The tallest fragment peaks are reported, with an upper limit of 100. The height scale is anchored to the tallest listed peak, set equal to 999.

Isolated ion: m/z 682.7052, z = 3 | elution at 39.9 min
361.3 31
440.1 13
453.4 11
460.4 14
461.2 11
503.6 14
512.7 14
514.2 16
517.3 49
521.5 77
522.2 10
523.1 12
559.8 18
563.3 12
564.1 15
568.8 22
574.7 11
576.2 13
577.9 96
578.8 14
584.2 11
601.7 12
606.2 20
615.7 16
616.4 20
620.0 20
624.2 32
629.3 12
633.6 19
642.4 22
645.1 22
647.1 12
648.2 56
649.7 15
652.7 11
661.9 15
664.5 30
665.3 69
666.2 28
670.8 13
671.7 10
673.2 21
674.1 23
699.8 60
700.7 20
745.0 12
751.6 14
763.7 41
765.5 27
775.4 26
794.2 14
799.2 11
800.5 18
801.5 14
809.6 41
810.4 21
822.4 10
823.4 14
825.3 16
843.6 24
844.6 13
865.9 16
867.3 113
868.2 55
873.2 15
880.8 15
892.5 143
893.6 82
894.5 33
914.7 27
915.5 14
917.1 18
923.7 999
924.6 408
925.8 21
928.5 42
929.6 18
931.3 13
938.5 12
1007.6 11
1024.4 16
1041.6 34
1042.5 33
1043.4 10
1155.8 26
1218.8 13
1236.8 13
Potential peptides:
1) TVLDEEIKLIEDMGVTIK	firm
Modifications: none
Precursor mass error: -1.4 ppm
Matched intensity: 54%
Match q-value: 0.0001
Order not shown by the fragments: T1-V2, E5-K8, G14-V15, T16-K18
Peak annotations: 361.3: y3+ | 517.3: y5+ | 521.5: b9++ | 568.8: b10-H2O++ | 577.9: b10++ | 642.4: b11++ | 648.2: y6+ | 699.8: b12++ | 765.5: b13++ | 809.6: y14++ | 843.6: b15++ | 867.3: y15++ | 892.5: y8+ | 893.6: y8+ M+1 | 923.7: y16++ | 928.5: b8+ | 929.6: b8+ M+1 | 1041.6: b9+

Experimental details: organism=Eubacterium limosum. The sample: strain: ATCC 8486; genome: CP019962.1; material: cells; treatment: gamma-butyrobetaine as growth substrate; dose: 50 mM; medium: defined anaerobic low salt medium. The protease used was trypsin. Data were collected on Orbitrap Fusion. MS2 resolution: low (0.5 m/z tolerance).